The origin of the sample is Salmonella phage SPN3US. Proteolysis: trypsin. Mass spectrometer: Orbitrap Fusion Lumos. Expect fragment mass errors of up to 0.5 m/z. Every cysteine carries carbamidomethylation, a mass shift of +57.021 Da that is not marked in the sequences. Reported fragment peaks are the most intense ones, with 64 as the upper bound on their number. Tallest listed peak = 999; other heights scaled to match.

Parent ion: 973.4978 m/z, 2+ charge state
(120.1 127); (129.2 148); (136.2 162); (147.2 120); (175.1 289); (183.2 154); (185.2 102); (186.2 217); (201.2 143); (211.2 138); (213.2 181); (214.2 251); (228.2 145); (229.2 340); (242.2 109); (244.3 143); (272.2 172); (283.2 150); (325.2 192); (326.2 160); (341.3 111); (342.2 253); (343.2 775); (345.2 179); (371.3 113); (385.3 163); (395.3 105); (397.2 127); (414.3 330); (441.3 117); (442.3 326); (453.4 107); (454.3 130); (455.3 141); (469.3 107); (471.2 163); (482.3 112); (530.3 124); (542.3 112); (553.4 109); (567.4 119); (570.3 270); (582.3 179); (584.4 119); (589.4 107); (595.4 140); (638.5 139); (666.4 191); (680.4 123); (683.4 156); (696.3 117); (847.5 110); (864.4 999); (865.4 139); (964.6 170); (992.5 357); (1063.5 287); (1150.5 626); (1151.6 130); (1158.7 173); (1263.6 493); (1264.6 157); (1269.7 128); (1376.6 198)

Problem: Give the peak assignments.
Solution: 120.1: imm F, 175.1: y1, 201.2: a2, 211.2: b2-H2O, 229.2: b2, 325.2: b3-H2O, 343.2: b3, 414.3: a4, 442.3: b4, 542.3: a5, 553.4: b5-NH3, 570.3: b5, 582.3: y4, 666.4: b6-NH3, 683.4: b6, 696.3: y5, 864.4: y7, 865.4: y7 M+1, 964.6: p-H2O²⁺, 992.5: y8, 1063.5: y9, 1150.5: y10, 1151.6: y10 M+1, 1263.6: y11, 1264.6: y11 M+1, 1376.6: y12

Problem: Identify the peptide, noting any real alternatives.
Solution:
* VENVQILSAQPANMFER (99%)

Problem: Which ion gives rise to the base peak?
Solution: At m/z 864.4 the ion is y7, which denotes the last 7 residues (PANMFER), charge 1+.

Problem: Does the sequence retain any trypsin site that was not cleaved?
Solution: The peptide contains none.